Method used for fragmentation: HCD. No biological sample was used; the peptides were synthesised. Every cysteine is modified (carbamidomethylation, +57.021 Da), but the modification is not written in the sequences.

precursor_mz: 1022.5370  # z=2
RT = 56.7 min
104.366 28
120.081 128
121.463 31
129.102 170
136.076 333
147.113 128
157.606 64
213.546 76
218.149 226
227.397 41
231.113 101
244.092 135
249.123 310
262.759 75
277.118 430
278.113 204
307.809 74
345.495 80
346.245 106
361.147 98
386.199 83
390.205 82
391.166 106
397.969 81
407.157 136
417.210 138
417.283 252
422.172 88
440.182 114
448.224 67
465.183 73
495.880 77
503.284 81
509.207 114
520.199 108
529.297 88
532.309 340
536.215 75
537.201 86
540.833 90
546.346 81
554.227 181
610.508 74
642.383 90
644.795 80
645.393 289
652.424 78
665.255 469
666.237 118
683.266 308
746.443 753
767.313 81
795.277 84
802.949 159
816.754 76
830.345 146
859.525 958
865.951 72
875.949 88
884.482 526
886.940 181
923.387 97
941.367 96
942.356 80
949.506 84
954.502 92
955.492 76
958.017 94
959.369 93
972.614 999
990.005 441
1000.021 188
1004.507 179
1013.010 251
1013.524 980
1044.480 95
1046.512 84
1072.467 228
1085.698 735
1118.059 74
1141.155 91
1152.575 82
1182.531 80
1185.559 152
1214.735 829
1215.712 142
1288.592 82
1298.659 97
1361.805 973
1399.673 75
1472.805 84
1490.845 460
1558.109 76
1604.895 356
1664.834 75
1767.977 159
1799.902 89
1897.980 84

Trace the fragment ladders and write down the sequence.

A precursor at m/z 1022.5370 with charge 2+ means a neutral mass of 2043.059 Da.

y series | from C-terminus | start H2O + H+ (19.018):
y1 147.113: +128.095 = K
y2 218.149: +71.036 = A
y3 346.245: +128.096 = K
y4 417.283: +71.038 = A
y5 532.309: +115.026 = D
y6 645.393: +113.084 = L/I
y7 746.443: +101.050 = T
y8 859.525: +113.082 = L/I
y9 972.614: +113.089 = L/I
y10 1085.698: +113.084 = L/I
y11 1214.735: +129.037 = E
y12 1361.805: +147.070 = F
y13 1490.845: +129.040 = E
y14 1604.895: +114.050 = N
y15 1767.977: +163.082 = Y
Last y ion to whole peptide (MH+): 276.09 = tentatively E + M(+15.99), order unknown

Reading the b ions from the N-terminus, with a proton (1.007) as the start:
b2 277.118: +276.111 = tentatively E + F, order unknown
b3 440.182: +163.064 = Y
b4 554.227: +114.045 = N
b5 683.266: +129.039 = E
b6 830.345: +147.079 = F
b7 959.369: +129.024 = E
b8 1072.467: +113.098 = L/I
b9 1185.559: +113.092 = L/I
b11 1399.673: +214.114 = tentatively D + V, or L/I + T, order unknown

Result: {276.111}YNEFELLLTLDAKAK, incomplete where a mass is shown. Any L could be I.

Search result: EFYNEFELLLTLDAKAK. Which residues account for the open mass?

EF weighs 276.111, for the gap of 276.111.
Its calculated mass is 2043.056 Da, and the precursor gives 2043.059.

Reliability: 99%
Fragment assignments:
120.081 → imm F
129.102 → y(1)-H2O
136.076 → imm Y
147.113 → y(1)
218.149 → y(2)
244.092 → int(NE)
249.123 → a(2)
277.118 → b(2)
278.113 → int(YN)
346.245 → y(3)
390.205 → int(FEL)
407.157 → int(YNE)
417.283 → y(4)
422.172 → b(3)-H2O
440.182 → b(3)
503.284 → int(FELL)
532.309 → y(5)
536.215 → b(4)-H2O
537.201 → b(4)-NH3
554.227 → b(4)
645.393 → y(6)
665.255 → b(5)-H2O
666.237 → b(5)-NH3
683.266 → b(5)
746.443 → y(7)
802.949 → y(14)^2+
830.345 → b(6)
859.525 → y(8)
884.482 → y(15)^2+
941.367 → b(7)-H2O
942.356 → b(7)-NH3
949.506 → y(16)-NH3^2+
958.017 → y(16)^2+
959.369 → b(7)
972.614 → y(9)
1013.524 → prec-H2O^2+
1072.467 → b(8)
1085.698 → y(10)
1185.559 → b(9)
1214.735 → y(11)
1361.805 → y(12)
1399.673 → b(11)
1490.845 → y(13)
1604.895 → y(14)
1767.977 → y(15)
1897.980 → b(16)